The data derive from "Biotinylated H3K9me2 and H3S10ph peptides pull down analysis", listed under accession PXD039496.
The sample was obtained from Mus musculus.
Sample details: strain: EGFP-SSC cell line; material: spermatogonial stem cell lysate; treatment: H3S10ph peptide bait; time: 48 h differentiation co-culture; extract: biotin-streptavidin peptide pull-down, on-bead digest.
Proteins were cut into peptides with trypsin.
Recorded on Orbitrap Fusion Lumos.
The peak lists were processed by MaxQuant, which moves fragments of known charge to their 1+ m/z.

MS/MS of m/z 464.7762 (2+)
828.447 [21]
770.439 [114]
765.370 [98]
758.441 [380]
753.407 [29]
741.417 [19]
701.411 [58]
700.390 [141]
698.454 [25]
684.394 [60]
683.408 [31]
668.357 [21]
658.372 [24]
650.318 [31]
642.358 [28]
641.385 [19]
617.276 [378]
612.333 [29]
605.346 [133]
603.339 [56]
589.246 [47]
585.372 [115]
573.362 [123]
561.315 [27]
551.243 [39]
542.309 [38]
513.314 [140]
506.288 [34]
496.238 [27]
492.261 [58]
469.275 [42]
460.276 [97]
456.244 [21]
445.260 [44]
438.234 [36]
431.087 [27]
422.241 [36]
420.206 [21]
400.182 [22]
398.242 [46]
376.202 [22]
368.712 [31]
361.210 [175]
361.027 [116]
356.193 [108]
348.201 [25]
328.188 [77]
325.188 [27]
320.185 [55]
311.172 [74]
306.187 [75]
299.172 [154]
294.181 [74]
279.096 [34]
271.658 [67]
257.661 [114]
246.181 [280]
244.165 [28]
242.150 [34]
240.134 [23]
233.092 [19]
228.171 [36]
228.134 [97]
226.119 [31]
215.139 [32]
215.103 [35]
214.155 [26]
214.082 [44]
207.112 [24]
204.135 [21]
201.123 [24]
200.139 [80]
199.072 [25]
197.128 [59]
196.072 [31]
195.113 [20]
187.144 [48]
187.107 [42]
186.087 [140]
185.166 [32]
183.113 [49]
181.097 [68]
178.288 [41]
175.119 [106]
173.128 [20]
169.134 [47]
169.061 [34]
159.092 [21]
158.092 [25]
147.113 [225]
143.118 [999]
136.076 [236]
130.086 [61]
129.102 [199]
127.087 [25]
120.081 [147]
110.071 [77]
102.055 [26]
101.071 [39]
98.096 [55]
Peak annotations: immonium Q = 101.071; y1-H2O = 129.102; y1-NH3 = 130.086; a1 = 143.118; y1 = 147.113; a2 = 200.139; b2 = 228.134; y2-H2O = 228.171; y2 = 246.181; GQL internal = 299.172; LVD internal = 328.188; b3 = 356.193; y3 = 361.210; GQLV internal = 398.242; QLVD internal = 456.244; y4 = 460.276; b4 = 469.275; y5 = 573.362; y6-H2O = 683.408; y6-NH3 = 684.394; y7-NH3 = 741.417; y7 = 758.441
What it could be:
#1 [+57.0215]-IGQLVDVK 85%
#2 other 15%
PTMs: carbamidomethylation on the N-terminus
Bond coverage: 7 of 7
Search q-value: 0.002
Protein: Protein RRP5 homolog (Pdcd11, Q6NS46)
Location: 635-642
Organism: Mus musculus
Precursor neutral mass: 927.538 Da
Order not shown by the fragments: none